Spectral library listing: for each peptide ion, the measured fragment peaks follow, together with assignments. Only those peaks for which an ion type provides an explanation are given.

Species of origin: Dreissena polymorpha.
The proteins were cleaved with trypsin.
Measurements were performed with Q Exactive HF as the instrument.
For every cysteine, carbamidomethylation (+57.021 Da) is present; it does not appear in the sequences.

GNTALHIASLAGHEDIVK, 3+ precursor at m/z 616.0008
* (129.1022,1.00) (y1-H2O)
* (130.0862,0.49) (y1-NH3)
* (147.1125,0.54) (y1)
* (172.0713,0.18) (b2)
* (242.1499,0.37) (LAG internal)
* (246.1800,0.09) (y2)
* (255.1085,0.18) (b3-H2O)
* (273.1199,0.09) (b3)
* (322.1858,0.10) (ALH internal)
* (326.1453,0.10) (b4-H2O)
* (370.7012,0.09) (y6 2+)
* (399.2108,0.08) (y7 2+)
* (594.2977,0.08) (b6)
* (707.3785,0.08) (b7)
* (735.3652,0.07) (b15-H2O 2+)
* (744.3614,0.10) (b15 2+)
* (797.4160,0.09) (y7)
* (847.4354,0.06) (b9-H2O)
* (868.4516,0.20) (y8)
* (1068.5553,0.08) (y10)
* (1139.5952,0.09) (y11)
* (1252.7026,0.08) (y12)
Confidence: 99%